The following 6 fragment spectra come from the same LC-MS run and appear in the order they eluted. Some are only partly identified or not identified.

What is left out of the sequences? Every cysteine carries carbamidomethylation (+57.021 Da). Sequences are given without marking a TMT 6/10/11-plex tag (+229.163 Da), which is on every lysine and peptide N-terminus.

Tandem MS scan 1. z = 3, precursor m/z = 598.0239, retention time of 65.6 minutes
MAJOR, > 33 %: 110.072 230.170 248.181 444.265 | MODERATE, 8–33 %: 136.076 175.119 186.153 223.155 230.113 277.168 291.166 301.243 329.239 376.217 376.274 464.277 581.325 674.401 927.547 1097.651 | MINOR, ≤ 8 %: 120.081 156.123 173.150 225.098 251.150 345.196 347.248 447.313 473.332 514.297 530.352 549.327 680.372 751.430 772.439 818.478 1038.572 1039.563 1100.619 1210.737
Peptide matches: unassigned
Neutral mass: 1791.050 Da

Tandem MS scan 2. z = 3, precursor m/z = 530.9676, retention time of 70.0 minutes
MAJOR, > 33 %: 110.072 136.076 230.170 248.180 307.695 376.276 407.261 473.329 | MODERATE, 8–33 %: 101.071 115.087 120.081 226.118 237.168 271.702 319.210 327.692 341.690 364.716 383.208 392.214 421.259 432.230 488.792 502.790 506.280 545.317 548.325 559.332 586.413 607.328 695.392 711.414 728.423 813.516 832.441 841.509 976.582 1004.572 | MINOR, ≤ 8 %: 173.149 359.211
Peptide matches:
1) EQQLLEMNK, 0.45
Neutral mass: 1589.881 Da
Fragment matches:
* 101.07 = imm. Q
* 230.17 = intact tag
* 359.21 = b1
* 376.28 = y1
* 488.79 = y6^2
* 728.42 = b4
* 813.52 = a5
* 841.51 = b5
* 976.58 = y6

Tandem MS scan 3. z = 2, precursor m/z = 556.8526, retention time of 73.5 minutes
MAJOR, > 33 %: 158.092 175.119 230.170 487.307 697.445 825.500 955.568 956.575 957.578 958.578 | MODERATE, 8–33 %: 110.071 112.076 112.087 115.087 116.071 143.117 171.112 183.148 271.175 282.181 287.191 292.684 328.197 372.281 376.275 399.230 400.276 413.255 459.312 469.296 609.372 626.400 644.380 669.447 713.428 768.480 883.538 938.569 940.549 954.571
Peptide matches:
1) GLSPLAGLR, 0.98
Modified residues: only the fixed ones
Chemical formula: C47[13C]4H90N13[15N]O13
Neutral mass: 1111.691 Da
Fragment matches:
* 112.09 = imm. R-NH3
* 143.12 = internal GL-CO
* 158.09 = y1-NH3
* 171.11 = internal GL
* 175.12 = y1
* 230.17 = intact tag
* 271.18 = y2-NH3
* 282.18 = internal PLA
* 287.19 = b1
* 328.20 = y3-NH3
* 372.28 = a2
* 399.23 = y4-NH3
* 400.28 = b2
* 459.31 = a3
* 469.30 = b3-H2O
* 487.31 = b3
* 609.37 = y6-NH3
* 626.40 = y6
* 669.45 = a5
* 697.45 = b5
* 713.43 = y7
* 768.48 = b6
* 825.50 = b7

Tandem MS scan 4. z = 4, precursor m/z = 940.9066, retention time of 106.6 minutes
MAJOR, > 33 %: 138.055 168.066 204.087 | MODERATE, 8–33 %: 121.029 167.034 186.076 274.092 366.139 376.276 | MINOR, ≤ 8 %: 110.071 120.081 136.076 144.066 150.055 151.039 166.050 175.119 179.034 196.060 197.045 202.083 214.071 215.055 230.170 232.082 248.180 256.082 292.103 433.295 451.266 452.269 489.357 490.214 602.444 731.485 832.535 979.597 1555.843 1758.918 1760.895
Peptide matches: unknown
Neutral mass: 3759.597 Da

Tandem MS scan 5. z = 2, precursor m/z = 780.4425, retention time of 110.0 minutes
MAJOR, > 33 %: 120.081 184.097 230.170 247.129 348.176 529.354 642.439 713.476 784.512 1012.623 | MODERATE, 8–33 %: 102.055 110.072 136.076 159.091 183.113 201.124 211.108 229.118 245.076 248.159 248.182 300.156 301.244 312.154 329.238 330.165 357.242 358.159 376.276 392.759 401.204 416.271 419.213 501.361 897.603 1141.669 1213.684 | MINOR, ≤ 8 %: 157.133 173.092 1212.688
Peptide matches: no reliable match
Neutral mass: 1558.870 Da

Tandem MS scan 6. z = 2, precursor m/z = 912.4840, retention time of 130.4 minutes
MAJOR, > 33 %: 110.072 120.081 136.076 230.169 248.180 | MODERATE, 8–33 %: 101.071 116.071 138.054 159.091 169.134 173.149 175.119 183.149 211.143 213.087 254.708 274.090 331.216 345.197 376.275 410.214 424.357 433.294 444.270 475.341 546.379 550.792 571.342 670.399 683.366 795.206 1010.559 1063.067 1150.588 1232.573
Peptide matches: unknown
Neutral mass: 1822.953 Da

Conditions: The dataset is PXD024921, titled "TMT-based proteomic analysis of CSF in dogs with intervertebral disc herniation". Source organism: Canis lupus familiaris. The study profiles cerebrospinal fluid proteins in dogs with intervertebral disc herniation and in healthy control dogs, to find disease-related proteins and pathways. Nine affected and six healthy dogs were labelled with TMT 10-plex across two multiplexed experiments, each including a pooled internal standard. Metabolomics was done separately. Sample details: material: cerebrospinal fluid; multiplexed groups: intervertebral disc herniation and healthy control, with pooled internal standard. The proteins underwent trypsin digestion. Run on Q Exactive Plus.